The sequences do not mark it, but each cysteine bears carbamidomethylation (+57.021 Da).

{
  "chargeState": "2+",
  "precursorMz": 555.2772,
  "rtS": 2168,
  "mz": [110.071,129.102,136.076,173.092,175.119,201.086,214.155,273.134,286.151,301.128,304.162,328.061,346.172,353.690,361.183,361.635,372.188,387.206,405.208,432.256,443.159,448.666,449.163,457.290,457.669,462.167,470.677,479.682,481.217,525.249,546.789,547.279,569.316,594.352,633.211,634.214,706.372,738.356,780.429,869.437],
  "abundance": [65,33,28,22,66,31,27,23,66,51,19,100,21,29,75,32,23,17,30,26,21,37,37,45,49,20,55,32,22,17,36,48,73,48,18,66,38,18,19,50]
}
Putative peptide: AEEWHGRPK
ID confidence: 0.90
Alternative assignments: none close
PTMs: none
Formula: C49H72N16O14
Error: -1.4 ppm
Explained intensity: 17%
Cleavages seen: 4 of 8
Protein: Interferon regulatory factor 2-binding protein 1 (Irf2bp1, Q8R3Y8)
Position in protein: 219-227
Peak identities: y4 457.29; y5 594.35; y6 780.43; b2 201.09; y1-18 129.10; a2 173.09; Imm-H 110.07
Likely co-fragmented peptide: QIYHHVTGR (2+), giving y1 175.12; y4 432.26; y5 569.32; y6 706.37; y7 869.44

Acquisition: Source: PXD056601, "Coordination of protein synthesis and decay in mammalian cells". In terms of species, the sample is from Mus musculus. Cleaved with trypsin. The mass spectrometer used was Orbitrap Exploris 480, with HCD as the fragmentation method.